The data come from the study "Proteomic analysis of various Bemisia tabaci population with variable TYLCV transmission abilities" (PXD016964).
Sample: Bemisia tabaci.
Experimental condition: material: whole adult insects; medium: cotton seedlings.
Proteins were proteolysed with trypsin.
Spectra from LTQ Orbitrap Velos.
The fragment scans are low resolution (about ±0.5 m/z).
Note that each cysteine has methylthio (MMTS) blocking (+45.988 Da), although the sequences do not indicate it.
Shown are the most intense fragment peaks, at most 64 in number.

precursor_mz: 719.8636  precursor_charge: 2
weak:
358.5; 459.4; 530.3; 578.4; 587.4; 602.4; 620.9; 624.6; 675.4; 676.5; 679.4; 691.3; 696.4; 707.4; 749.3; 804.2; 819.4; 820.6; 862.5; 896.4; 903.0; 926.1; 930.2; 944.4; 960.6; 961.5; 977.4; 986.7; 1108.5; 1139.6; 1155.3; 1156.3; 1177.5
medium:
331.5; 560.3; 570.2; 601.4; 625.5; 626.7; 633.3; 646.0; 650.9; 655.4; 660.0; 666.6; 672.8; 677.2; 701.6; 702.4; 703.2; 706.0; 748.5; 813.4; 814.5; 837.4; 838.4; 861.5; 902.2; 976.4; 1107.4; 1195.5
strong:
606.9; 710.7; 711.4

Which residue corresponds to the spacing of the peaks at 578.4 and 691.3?
Peak-to-peak difference 112.9; matches leucine or isoleucine (L/I), residue mass 113.1.

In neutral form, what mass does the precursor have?
Taking the proton mass 1.00728 off the m/z and then multiplying by 2 gives 1437.713 Da.

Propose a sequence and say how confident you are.
EGLYDLDFKNPK (confident, 98%)

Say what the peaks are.
- 560.3: b(5)-H2O
- 570.2: y(9)++
- 578.4: b(5)
- 633.3: y(5)
- 655.4: y(11)++
- 691.3: b(6)
- 710.7: p-H2O++
- 748.5: y(6)
- 749.3: y(6) isotope
- 861.5: y(7)
- 862.5: y(7) isotope
- 976.4: y(8)
- 977.4: y(8) isotope
- 1139.6: y(9)
- 1177.5: b(10)-H2O
- 1195.5: b(10)

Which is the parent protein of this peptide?
Enolase (BEMITA_LOCUS13484, A0A7S5HG60), residues 254 to 265.

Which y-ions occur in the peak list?
y5, y6, y7, y8, y9 and y11.

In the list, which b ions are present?
b5, b6 and b10.

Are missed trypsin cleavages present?
1, C-terminal to K9.